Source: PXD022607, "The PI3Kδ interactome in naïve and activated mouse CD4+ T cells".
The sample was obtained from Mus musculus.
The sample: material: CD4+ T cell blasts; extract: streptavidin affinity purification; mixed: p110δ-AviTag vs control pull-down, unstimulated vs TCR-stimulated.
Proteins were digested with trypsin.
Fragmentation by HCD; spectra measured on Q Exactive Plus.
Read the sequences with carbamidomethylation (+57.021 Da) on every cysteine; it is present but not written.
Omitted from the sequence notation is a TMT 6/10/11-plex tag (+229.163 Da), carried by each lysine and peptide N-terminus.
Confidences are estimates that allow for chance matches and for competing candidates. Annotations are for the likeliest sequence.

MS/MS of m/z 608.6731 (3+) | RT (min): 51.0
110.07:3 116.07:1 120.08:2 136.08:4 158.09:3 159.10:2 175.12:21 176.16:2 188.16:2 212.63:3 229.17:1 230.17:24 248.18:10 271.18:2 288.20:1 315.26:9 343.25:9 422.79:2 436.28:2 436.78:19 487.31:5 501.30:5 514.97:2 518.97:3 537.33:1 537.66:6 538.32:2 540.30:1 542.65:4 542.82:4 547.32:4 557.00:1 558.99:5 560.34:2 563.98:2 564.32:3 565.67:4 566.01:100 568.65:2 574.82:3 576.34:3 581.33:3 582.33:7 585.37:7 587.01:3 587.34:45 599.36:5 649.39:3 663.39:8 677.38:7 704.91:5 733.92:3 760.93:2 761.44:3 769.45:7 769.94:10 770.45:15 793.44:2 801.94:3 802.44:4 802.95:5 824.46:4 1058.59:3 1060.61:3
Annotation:
- y1 +R, 175.12
- y2 +I, 288.20
- b1 +I, 343.25
- b4^2 +GKD, 436.78
- b5^2 +E, 501.30
- b6^2 +M(ox), 574.82
- y1-17, 158.09
- y2-17, 271.18
- a1, 315.26
- precursor-64^3, 587.34
- cleaved tag, 230.17
Possible sequences: {"IGKDEM(ox)LQM(ox)IR": "very high, 99%"}
Modifications: oxidation on M6 and oxidation on M9
Mass error: -4.2 ppm
Backbone bonds with an ion: 6 of 10
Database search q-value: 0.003
From protein: SWI/SNF-related matrix-associated actin-dependent regulator of chromatin subfamily A member 5 (Smarca5, Q91ZW3)
Protein positions: 644-654
Organism: Mus musculus
Neutral mass: 1822.997 Da
Residues the ladder does not order: G2-D4, L7-M9